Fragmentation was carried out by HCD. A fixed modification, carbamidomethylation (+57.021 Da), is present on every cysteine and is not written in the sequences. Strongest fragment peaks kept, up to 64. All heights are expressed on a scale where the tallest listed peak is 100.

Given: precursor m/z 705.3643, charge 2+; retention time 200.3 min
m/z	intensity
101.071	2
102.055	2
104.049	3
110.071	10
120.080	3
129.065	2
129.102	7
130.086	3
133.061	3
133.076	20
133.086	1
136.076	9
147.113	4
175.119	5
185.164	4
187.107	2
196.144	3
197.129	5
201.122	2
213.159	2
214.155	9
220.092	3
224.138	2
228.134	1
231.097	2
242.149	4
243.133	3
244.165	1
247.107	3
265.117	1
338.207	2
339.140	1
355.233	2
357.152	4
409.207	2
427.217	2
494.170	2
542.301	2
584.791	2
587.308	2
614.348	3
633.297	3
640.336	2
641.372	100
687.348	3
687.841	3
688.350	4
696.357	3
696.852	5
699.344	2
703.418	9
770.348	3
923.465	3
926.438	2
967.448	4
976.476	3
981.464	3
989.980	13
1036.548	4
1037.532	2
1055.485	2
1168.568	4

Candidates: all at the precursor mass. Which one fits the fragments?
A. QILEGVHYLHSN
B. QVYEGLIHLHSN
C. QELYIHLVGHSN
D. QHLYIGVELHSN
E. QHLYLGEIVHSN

Answer: A, QILEGVHYLHSN.

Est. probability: 99%
Fragment ions: 110.071: H immonium, 136.076: Y immonium, 214.155: a2, 696.852: precursor-NH3++, 242.149: b2, 357.152: y3, 1036.548: b9-NH3, 1168.568: y10, 770.348: y6, 696.357: precursor-H2O++, 133.061: y1, 633.297: y5, 220.092: y2, 923.465: b8-NH3, 926.438: y8, 224.138: b2-H2O, 102.055: E immonium, 587.308: b10-NH3++, 1055.485: y9, 338.207: b3-NH3, 355.233: b3, 101.071: a1, 584.791: y10++, 339.140: y3-H2O